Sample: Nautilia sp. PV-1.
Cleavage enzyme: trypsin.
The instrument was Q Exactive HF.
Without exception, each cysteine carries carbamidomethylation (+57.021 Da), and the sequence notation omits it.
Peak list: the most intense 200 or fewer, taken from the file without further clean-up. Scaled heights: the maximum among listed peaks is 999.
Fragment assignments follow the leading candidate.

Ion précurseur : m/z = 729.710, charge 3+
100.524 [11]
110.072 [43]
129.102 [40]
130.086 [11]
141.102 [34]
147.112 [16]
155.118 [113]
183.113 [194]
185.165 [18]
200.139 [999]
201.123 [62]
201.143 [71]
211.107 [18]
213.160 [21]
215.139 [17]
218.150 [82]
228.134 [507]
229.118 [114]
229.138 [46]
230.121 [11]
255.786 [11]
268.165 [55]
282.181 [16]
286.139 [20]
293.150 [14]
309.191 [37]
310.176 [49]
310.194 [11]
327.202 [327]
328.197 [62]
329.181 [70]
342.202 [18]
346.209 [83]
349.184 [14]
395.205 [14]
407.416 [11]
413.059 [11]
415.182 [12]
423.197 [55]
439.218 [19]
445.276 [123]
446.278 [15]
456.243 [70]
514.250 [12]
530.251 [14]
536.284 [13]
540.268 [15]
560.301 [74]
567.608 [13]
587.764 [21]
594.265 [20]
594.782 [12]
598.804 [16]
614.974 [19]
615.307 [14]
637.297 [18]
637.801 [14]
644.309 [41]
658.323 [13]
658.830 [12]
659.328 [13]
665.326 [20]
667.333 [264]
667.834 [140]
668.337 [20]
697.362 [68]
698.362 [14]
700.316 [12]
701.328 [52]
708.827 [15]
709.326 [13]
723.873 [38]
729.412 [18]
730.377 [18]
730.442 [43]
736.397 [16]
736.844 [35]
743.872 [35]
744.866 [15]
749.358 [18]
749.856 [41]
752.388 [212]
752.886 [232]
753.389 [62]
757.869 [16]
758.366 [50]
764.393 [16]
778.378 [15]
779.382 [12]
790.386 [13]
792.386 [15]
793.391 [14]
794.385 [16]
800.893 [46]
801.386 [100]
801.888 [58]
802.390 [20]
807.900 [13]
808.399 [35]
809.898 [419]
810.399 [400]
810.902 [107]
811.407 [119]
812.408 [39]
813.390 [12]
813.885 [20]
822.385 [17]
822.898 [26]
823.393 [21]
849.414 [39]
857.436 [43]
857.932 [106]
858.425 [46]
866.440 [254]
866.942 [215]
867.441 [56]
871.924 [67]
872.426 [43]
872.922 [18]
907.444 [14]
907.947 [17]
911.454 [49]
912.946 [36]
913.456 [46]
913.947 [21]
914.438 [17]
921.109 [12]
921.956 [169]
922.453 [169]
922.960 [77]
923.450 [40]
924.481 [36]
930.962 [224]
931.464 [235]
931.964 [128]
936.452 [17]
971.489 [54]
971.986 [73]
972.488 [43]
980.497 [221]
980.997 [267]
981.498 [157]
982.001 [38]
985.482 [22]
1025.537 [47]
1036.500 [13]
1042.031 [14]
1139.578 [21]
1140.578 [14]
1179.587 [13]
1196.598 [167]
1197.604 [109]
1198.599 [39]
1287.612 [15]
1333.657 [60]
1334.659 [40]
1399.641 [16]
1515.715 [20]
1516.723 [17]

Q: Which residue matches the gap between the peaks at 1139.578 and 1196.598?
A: The observed gap, 57.020, agrees with the residue mass of glycine (G), 57.021.

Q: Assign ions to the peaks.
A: 147.112 (y1) | 218.150 (y2) | 346.209 (y3) | 445.276 (y4) | 560.301 (y5) | 697.362 (y6) | 349.184 (y6++) | 924.481 (y8) | 1025.537 (y9) | 1139.578 (y10) | 1196.598 (y11) | 598.804 (y11++) | 1333.657 (y12) | 667.333 (y12++) | 723.873 (y13++) | 752.388 (y14++) | 809.898 (y15++) | 866.440 (y16++) | 930.962 (y17++) | 980.497 (y18++) | 228.134 (b2) | 327.202 (b3) | 456.243 (b4) | 871.924 (b16++) | 985.482 (b18++) | 129.102 (y1-H2O) | 130.086 (y1-NH3) | 201.123 (y2-NH3) | 328.197 (y3-H2O) | 329.181 (y3-NH3) | 794.385 (y7-NH3) | 658.323 (y12-H2O++) | 743.872 (y14-NH3++) | 800.893 (y15-H2O++) | 801.386 (y15-NH3++) | 857.436 (y16-H2O++) | 857.932 (y16-NH3++) | 921.956 (y17-H2O++) | 971.489 (y18-H2O++) | 971.986 (y18-NH3++) | 211.107 (b2-NH3) | 309.191 (b3-H2O) | 310.176 (b3-NH3) | 439.218 (b4-NH3) | 912.946 (b17-NH3++) | 200.139 (a2) | 185.165 (internal-LV-CO) | 213.160 (internal-LV) | 215.139 (internal-TI) | 229.118 (internal-VE) | 286.139 (internal-IN(+0.98)G) | 342.202 (internal-LVE) | 415.182 (internal-EIN(+0.98)G) | 423.197 (internal-N(+0.98)GIH) | 110.072 (imm(H)) | 201.143 (a2 isotope) | 229.138 (b2 isotope) | 230.121 (internal-VE isotope) | 310.194 (b3-H2O isotope) | 446.278 (y4 isotope) | 658.830 (y12-H2O++ isotope) | 659.328 (y12-H2O++ 2nd isotope) | 667.834 (y12++ isotope) | 668.337 (y12++ 2nd isotope) | 698.362 (y6 isotope) | 752.886 (y14++ isotope) | 753.389 (y14++ 2nd isotope) | 801.888 (y15-NH3++ isotope) | 802.390 (y15-NH3++ 2nd isotope) | 810.399 (y15++ isotope) | 810.902 (y15++ 2nd isotope) | 811.407 (y15++ 3rd isotope) | 866.942 (y16++ isotope) | 867.441 (y16++ 2nd isotope) | 872.426 (b16++ isotope) | 872.922 (b16++ 2nd isotope) | 913.456 (b17-NH3++ isotope) | 922.453 (y17-H2O++ isotope) | 922.960 (y17-H2O++ 2nd isotope) | 931.464 (y17++ isotope) | 931.964 (y17++ 2nd isotope) | 972.488 (y18-NH3++ isotope) | 980.997 (y18++ isotope) | 981.498 (y18++ 2nd isotope) | 982.001 (y18++ 3rd isotope) | 1140.578 (y10 isotope) | 1197.604 (y11 isotope) | 1198.599 (y11 2nd isotope) | 1334.659 (y12 isotope)

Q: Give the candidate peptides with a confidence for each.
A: NLVEIN(+0.98)GIHGNTINHDVQAK (confidence 98%)

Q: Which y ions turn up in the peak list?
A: y1, y2, y3, y4, y5, y6, y8, y9, y10, y11, y12, y13, y14, y15, y16, y17 and y18.

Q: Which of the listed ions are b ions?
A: b2, b3, b4, b16 and b18.

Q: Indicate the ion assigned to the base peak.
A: The identity of the m/z 200.139 peak is a2: the first 2 residues (NL), charge 1+, minus CO.

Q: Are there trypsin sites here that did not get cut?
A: No, none.